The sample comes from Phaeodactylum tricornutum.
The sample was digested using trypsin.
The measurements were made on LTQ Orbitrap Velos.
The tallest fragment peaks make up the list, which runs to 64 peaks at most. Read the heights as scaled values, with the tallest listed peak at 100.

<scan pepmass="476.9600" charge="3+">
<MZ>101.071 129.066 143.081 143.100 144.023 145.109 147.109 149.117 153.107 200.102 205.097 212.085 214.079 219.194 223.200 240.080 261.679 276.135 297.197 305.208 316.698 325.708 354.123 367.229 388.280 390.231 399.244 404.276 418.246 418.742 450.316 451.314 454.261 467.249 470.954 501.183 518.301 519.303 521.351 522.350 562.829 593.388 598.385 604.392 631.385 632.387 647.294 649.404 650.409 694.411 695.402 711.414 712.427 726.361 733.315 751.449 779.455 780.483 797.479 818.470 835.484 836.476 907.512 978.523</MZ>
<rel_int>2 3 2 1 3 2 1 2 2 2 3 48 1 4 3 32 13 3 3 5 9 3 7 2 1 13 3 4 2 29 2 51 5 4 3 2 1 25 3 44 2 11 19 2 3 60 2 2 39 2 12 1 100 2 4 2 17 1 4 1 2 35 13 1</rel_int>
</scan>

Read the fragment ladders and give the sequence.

Given a precursor m/z of 476.9600 and a charge of 3+, the neutral mass equals 1427.858 Da.

With water plus a proton (19.018) as the starting point, the y ladder from the C-terminus reads:
y1 451.314: +432.296 = K(+304.21)
y2 522.350: +71.036 = A
y3 593.388: +71.038 = A
y4 650.409: +57.021 = G
y5 797.479: +147.070 = F
MH+ - last y ion: 631.39 = a gap, left open

Reading from the N-terminal end, the b series starts at a proton (1.007):
b1 404.276: +403.269 = V with the terminal +304.21
b2 519.303: +115.027 = D
b3 632.387: +113.084 = L/I
b4 779.455: +147.068 = F
b5 836.476: +57.021 = G
b6 907.512: +71.036 = A
From the final b ion to the full peptide (MH+, water subtracted): 503.34 = maybe A + K(+304.21); order not shown

The assignment is [iTRAQ8plex]-VDLFGAAK[iTRAQ8plex], and calculation gives its mass as 1427.860 Da. Telling L from I takes more than these masses.

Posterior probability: 99%
Peak annotations: 101.07 -> internal-GA-CO, 129.07 -> internal-GA, 143.08 -> internal-AA, 200.10 -> internal-GAA, 205.10 -> internal-FG, 261.68 -> y2²⁺, 297.20 -> y3²⁺, 305.21 -> tag ion, 325.71 -> y4²⁺, 399.24 -> y5²⁺, 404.28 -> b1, 451.31 -> y1, 470.95 -> parent-H2O³⁺, 519.30 -> b2, 522.35 -> y2, 593.39 -> y3, 604.39 -> a3, 632.39 -> b3, 650.41 -> y4, 779.46 -> b4, 797.48 -> y5, 818.47 -> b5-H2O, 836.48 -> b5, 907.51 -> b6